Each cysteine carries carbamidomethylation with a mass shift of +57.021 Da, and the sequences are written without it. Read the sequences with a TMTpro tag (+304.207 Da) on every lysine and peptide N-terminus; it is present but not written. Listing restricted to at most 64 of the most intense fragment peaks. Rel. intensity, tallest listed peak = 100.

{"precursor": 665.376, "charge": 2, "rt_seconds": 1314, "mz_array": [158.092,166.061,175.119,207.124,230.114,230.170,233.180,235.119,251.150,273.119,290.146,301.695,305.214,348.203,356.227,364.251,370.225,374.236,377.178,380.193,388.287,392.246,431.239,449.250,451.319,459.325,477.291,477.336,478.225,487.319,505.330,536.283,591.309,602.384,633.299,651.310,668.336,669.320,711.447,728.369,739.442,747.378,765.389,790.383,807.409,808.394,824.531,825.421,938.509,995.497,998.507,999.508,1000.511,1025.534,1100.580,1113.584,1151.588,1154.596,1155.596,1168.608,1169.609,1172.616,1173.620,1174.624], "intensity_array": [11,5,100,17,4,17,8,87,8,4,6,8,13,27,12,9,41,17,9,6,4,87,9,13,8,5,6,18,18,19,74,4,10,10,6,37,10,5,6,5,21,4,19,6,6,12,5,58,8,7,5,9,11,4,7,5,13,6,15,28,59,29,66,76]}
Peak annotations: 158.092 = y1-NH3; 175.119 = y1; 207.124 = int(PH-CO); 235.119 = int(PH); 251.150 = int(HI); 273.119 = y2-NH3; 290.146 = y2; 305.214 = whole tag; 348.203 = int(IPH); 364.251 = a1; 370.225 = b4²⁺; 377.178 = y3; 392.246 = b1; 449.250 = int(PHIT); 477.291 = b6²⁺; 477.336 = a2; 478.225 = y4; 487.319 = b2-H2O; 505.330 = b2; 536.283 = int(PHITS); 591.309 = y5; 602.384 = b3; 651.310 = int(PHITSD); 711.447 = a4; 728.369 = y6; 739.442 = b4; 807.409 = y7-H2O; 808.394 = y7-NH3; 825.421 = y7; 938.509 = y8
Putative IDs: {"SIPHITSDR": "99%"}
Modified residues: only the fixed ones; Formula: C51[13C]7H97N15[15N]2O18; Explained intensity: 60%; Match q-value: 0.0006; Protein's organism: Rattus norvegicus; Precursor neutral mass: 1328.737 Da; Order not fixed by the main ion series: none

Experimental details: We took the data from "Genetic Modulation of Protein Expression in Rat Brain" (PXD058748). Species: Rattus norvegicus. Sample conditions: material: whole brain. Protease used: trypsin. Acquired on Orbitrap Fusion with HCD.